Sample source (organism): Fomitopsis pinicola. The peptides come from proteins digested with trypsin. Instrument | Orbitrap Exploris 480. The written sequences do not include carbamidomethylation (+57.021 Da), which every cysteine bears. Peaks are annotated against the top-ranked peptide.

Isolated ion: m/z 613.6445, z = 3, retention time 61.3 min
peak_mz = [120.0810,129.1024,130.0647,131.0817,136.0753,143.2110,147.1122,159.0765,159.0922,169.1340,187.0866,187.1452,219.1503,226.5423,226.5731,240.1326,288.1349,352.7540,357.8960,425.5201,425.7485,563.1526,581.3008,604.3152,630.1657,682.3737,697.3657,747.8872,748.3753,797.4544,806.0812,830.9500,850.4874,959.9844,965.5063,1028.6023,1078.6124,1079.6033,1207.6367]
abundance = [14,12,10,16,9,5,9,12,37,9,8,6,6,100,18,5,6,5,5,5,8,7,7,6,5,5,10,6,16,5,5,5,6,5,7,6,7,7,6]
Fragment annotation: 147.1122 [y1+], 581.3008 [y5+], 850.4874 [y7+], 425.7485 [y7++], 965.5063 [y8+], 1078.6124 [y9+], 1207.6367 [y10+], 604.3152 [y10++], 697.3657 [y11++], 747.8872 [y12++], 159.0765 [b2+], 129.1024 [y1-H2O+], 131.0817 [a2+], 159.0922 [imm. W]
Proposed sequence: SAWTWELDLRPAHEK
Confidence: 99%
Elemental formula: C84H123N23O24
Calculated monoisotopic mass: 1837.9111 Da
Bonds covered: 9 of 14
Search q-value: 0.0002
Stretches of unproven order: S1-A2, L9-R10, P11-E14